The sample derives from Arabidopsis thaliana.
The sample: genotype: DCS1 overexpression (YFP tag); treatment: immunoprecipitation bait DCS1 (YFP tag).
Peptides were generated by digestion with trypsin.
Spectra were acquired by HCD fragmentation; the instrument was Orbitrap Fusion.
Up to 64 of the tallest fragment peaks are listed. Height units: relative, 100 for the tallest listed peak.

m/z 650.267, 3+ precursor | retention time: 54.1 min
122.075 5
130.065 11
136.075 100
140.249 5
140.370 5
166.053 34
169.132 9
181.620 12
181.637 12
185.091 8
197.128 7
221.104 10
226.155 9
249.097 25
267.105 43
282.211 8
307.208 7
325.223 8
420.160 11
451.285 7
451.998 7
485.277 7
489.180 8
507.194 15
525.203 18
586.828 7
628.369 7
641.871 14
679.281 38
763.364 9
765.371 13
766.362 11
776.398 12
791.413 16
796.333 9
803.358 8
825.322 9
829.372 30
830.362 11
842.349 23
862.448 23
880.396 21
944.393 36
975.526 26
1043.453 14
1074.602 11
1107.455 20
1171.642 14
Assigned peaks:
136.075,immonium Y
166.053,y1
185.091,int SP
249.097,b2-H2O
267.105,b2
420.160,b4-H2O
507.194,b5-H2O
525.203,b5
679.281,b7
765.371,y6-CH4SO
825.322,b8-NH3
829.372,y6
842.349,b8
880.396,y7-CH4SO
944.393,y7
1043.453,y8-CH4SO
1107.455,y8
Candidate sequences:
- EHGNSPGYYDGRYWTM[Oxidation] [0.90]
Mods: oxidation on M16; Chemical formula: C86H113N23O28S; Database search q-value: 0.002; Precursor neutral mass: 1947.779 Da